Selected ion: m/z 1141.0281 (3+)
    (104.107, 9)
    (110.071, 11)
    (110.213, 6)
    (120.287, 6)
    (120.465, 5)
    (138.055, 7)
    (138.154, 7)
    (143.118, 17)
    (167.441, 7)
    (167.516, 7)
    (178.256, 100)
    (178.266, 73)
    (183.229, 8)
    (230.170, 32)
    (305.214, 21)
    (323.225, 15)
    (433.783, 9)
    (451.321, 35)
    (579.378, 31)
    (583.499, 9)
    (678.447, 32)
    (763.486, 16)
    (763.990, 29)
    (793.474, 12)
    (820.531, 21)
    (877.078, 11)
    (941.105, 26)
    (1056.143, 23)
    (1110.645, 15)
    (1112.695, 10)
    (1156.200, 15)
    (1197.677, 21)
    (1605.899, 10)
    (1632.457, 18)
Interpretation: (tmtpro)-K(tmtpro)ELK(tmtpro)DLLQTELSGFLDVQK(tmtpro)
Estimated probability: 90%
Chemical formula: C131[13C]28H266N28[15N]8O44
Precursor mass error: +7.0 ppm
Bonds covered: 12 of 18
Neutral mass: 3420.062 Da
Order not fixed by the main ion series: K1-E2, L3-D5, T9-E10, G13-L15
Assigned peaks:
    (104.107, 9) "n/a"
    (110.071, 11) "n/a"
    (110.213, 6) "n/a"
    (120.287, 6) "n/a"
    (120.465, 5) "n/a"
    (138.055, 7) "n/a"
    (138.154, 7) "n/a"
    (143.118, 17) "n/a"
    (167.441, 7) "n/a"
    (167.516, 7) "n/a"
    (178.256, 100) "n/a"
    (178.266, 73) "n/a"
    (183.229, 8) "n/a"
    (230.170, 32) "n/a"
    (305.214, 21) "whole tag"
    (323.225, 15) "n/a"
    (433.783, 9) "b2++"
    (451.321, 35) "y1"
    (579.378, 31) "y2"
    (583.499, 9) "n/a"
    (678.447, 32) "y3"
    (763.486, 16) "n/a"
    (763.990, 29) "b5++"
    (793.474, 12) "y4"
    (820.531, 21) "b6++"
    (877.078, 11) "b7++"
    (941.105, 26) "b8++"
    (1056.143, 23) "b10++"
    (1110.645, 15) "y7"
    (1112.695, 10) "b11++"
    (1156.200, 15) "b12++"
    (1197.677, 21) "y8"
    (1605.899, 10) "n/a"
    (1632.457, 18) "n/a"

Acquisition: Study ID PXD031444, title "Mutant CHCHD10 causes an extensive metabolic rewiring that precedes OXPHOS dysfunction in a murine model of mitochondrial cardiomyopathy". The sample was obtained from Mus musculus. Recorded for this sample: material: heart. Cleavage enzyme: trypsin. Fragmentation: HCD; instrument: Orbitrap Fusion Lumos.